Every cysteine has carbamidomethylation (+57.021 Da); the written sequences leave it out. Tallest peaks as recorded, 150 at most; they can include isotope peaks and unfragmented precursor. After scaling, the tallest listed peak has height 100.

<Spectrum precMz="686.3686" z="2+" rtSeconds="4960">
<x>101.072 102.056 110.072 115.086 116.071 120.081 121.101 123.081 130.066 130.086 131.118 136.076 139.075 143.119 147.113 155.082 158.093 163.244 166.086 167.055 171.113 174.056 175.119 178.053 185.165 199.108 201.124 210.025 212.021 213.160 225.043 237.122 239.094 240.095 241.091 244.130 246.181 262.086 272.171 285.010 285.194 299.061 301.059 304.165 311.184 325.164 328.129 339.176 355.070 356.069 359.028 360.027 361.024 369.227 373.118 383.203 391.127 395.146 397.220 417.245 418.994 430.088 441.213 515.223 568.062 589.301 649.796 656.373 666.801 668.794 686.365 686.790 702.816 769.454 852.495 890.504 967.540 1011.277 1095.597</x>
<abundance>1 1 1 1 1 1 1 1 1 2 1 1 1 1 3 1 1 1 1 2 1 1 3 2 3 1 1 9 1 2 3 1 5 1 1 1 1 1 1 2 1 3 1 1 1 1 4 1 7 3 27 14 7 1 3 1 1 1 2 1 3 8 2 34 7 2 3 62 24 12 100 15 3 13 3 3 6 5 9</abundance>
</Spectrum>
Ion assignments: 175.119 is y1 +R; 304.165 is y2 +E; 417.245 is y3 +L; 656.373 is y6 +PAA; 769.454 is y7 +L; 213.160 is b2 +VL; 158.093 is y1-17; 852.495 is y8-64; 185.165 is a2; 686.365 is parent^2; 373.118 is int. ENM[Oxidation]-18; 391.127 is int. ENM[Oxidation]; 102.056 is imm E
Peptide candidates:
1) VLENM[Oxidation]LPAALER | fairly high
Mods: oxidation on M5
Explained intensity: 44%
Bond coverage: 6 of 11
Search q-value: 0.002
Protein: CRAL-TRIO domain-containing protein (CHLRE_12g527050v5, A0A2K3D4I8)
Species: Chlamydomonas reinhardtii
Stretches of unproven order: V1-L2, E3-M5, P7-A9

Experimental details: Sample origin: Chlamydomonas reinhardtii. Lipid droplets were isolated from nitrogen-starved Chlamydomonas reinhardtii wild type and two abhd1 insertional knockout mutants. Label-free proteomics compares the LD protein composition between the mutants and wild type, with three replicates each. Sample conditions: material: isolated lipid droplets; treatment: nitrogen starvation; genotype: abhd1-2 knockout. Protease: trypsin. The experiment used Q Exactive HF as its mass spectrometer.